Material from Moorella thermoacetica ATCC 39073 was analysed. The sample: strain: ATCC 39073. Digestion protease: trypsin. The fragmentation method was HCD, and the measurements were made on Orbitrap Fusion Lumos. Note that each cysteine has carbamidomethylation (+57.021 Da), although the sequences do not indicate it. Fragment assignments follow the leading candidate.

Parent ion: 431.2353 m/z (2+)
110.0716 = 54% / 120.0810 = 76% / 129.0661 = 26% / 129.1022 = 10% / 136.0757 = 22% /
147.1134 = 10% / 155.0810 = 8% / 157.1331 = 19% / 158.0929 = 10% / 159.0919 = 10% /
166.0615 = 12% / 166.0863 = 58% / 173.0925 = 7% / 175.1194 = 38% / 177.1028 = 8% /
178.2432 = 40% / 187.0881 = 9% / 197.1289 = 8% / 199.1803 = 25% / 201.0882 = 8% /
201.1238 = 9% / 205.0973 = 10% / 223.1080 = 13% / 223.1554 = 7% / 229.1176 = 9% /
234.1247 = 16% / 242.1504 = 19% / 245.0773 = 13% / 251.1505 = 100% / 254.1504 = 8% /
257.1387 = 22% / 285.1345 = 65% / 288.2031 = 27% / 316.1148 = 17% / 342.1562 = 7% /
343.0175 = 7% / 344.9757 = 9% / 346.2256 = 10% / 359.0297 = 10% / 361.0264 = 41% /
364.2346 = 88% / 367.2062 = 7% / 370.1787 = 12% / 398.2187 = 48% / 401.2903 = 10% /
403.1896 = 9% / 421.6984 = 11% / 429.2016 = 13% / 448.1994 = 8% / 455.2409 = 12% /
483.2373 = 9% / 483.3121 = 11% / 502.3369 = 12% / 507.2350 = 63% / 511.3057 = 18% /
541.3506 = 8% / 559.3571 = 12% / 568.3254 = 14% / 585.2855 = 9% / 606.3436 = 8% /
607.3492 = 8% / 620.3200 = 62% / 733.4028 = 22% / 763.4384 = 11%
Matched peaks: 110.0716 is imm(H), 120.0810 is imm(F), 129.0661 is b2, 166.0863 is y1, 205.0973 is y2-18, 223.1080 is y2, 242.1504 is b3, 342.1562 is internal HFG, 364.2346 is internal LLH, 367.2062 is y6(2+), 370.1787 is y3, 398.2187 is internal LHF, 455.2409 is internal LHFG, 507.2350 is y4, 511.3057 is internal LLHF, 620.3200 is y5, 733.4028 is y6
Call: GALLHFGF, 99%
Mods: none; Share of listed intensity explained: 44%; Order not shown by the fragments: G1-A2